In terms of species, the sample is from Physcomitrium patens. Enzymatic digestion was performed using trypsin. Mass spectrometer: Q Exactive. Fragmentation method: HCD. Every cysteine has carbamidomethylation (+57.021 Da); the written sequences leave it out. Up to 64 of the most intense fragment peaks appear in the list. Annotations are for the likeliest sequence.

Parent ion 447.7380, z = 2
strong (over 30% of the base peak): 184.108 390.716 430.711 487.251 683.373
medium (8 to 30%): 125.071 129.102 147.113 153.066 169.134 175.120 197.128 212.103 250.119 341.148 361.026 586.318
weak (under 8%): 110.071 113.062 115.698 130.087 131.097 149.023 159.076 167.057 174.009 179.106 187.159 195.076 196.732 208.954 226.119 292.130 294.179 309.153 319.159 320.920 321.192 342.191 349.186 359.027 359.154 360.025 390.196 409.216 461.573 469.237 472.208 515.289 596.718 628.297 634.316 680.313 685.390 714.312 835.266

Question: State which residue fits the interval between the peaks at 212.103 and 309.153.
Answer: The residue matching the gap of 97.050 is proline (P), residue mass 97.053.

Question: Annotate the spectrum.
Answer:
y1	147.113
y3	319.159
y4	390.196
y5	487.251
y6	586.318
y7	683.373
y7 2+	342.191
y8 2+	390.716
b2	212.103
b3	309.153
y1-H2O	129.102
y1-NH3	130.087
y5-H2O	469.237
b2-NH3	195.076
b3-NH3	292.130
a2	184.108
internal PV-CO	169.134
internal PV	197.128
internal PAG	226.119
internal PPV	294.179
internal PAGD	341.148

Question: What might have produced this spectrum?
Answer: NPPVPAGDK
Reliability: confident

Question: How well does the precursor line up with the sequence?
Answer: The error is +0.9 ppm, given a calculated m/z of 447.7376.

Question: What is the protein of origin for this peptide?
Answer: Calnexin (LOC112279926, A0A2K1KUN5), residues 172 to 180 (other genes whose proteins hold it: 1).